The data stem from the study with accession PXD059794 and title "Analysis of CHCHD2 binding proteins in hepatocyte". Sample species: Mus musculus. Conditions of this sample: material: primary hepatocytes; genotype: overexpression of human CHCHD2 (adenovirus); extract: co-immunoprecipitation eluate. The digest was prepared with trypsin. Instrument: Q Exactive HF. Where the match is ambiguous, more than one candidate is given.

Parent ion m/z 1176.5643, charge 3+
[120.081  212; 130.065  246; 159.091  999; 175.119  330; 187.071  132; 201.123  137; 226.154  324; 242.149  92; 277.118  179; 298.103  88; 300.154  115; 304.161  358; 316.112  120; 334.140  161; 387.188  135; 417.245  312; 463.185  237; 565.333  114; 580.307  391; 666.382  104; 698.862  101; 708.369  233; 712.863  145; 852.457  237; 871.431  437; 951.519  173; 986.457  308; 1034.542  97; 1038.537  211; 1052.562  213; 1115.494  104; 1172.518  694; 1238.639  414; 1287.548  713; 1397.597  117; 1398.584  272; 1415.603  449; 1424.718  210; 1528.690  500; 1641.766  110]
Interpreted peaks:
ion	m/z
y1	175.12
y2	304.16
y3	417.25
y4	580.31
y5	708.37
y6	871.43
y7	986.46
y8	1115.49
y9	1172.52
y10	1287.55
y11	1415.60
y12	1528.69
y13	1641.77
b2	201.12
b4	387.19
b9	951.52
b10	1052.56
b11	1238.64
b12	1424.72
b12 2+	712.86
y11-H2O	1397.60
y11-NH3	1398.58
b10-H2O	1034.54
int(GE)	187.07
int(PK)	226.15
int(LQ)	242.15
int(FE)	277.12
int(EGE-H2O)	298.10
int(GEI)	300.15
int(EGE)	316.11
int(FEG)	334.14
int(PKPEI)	565.33
int(PKPEIT)	666.38
imm F	120.08
imm W	159.09
Interpretation: VTGEPKPEITWWFEGEILQDGEDYQYIER, very high
PTMs: none
Bond coverage: 19 of 28
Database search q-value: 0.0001
Neutral mass: 3526.671 Da
Order not shown by the fragments: V1-T2, G3-E4, P5-I9, F13-E16